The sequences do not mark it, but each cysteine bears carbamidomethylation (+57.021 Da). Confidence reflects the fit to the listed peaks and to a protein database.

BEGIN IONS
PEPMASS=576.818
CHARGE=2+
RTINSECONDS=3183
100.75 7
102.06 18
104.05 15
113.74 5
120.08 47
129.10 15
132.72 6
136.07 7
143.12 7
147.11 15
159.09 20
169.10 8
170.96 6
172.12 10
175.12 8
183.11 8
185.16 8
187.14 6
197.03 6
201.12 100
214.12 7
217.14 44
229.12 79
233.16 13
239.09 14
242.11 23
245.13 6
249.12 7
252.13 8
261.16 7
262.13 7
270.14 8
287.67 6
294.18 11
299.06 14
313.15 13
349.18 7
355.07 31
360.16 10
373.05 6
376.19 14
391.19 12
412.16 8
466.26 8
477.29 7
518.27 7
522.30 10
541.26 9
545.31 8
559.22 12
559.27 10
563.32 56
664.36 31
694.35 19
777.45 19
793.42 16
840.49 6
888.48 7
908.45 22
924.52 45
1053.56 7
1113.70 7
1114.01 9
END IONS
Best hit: VEFLTPTAFK [high, 99%]
Modified residues: none | Molecular formula: C56H85N11O15 | Intensity explained: 52% | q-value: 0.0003 | Source protein: CRISPR-associated endoribonuclease Cas6 (cas6, P9WPJ1) | Taxon: Mycobacterium tuberculosis | Order taken from the database: T7-A8
Annotated peaks:
| m/z | ion |
|---|---|
| 102.06 | imm(E) |
| 120.08 | imm(F) |
| 129.10 | y1-H2O |
| 147.11 | y1 |
| 201.12 | a2 |
| 229.12 | b2 |
| 233.16 | FL-CO internal |
| 252.13 | PTA-H2O internal |
| 261.16 | FL internal |
| 270.14 | PTA internal |
| 294.18 | y2 |
| 376.19 | b3 |
| 466.26 | y4 |
| 518.27 | y9-H2O²⁺ |
| 545.31 | y5-H2O |
| 563.32 | y5 |
| 664.36 | y6 |
| 777.45 | y7 |
| 924.52 | y8 |
| 1053.56 | y9 |

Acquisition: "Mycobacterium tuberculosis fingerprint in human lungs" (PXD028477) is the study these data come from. The study's record names Homo sapiens and Mycobacterium tuberculosis H37Rv. Experimental condition: material: exhaled breath condensate; extract: total protein, trypsin digest. Digestion was done with trypsin. Acquisition instrument: Q Exactive HF-X.